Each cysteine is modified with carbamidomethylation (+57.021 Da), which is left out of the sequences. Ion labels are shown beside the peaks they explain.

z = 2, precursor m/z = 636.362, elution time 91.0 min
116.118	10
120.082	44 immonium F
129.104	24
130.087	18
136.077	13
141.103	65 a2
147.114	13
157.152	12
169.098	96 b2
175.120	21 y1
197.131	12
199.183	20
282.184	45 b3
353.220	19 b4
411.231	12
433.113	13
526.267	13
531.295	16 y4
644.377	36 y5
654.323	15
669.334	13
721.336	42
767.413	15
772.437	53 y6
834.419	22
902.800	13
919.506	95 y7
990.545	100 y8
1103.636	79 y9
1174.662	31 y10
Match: PALAFQLELNR [almost certain]
PTMs: none
Calculated mass: 1270.7034 Da
Matched intensity: 71%
Cleavage: one end was not made by the enzyme

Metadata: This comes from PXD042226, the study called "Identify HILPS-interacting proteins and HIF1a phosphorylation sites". The sample was prepared from Homo sapiens. Sample conditions: material: RNA pull-down eluate; treatment: bait: biotinylated antisense HILPS RNA (control). Protein cleavage by trypsin. Acquisition: HCD on Q Exactive.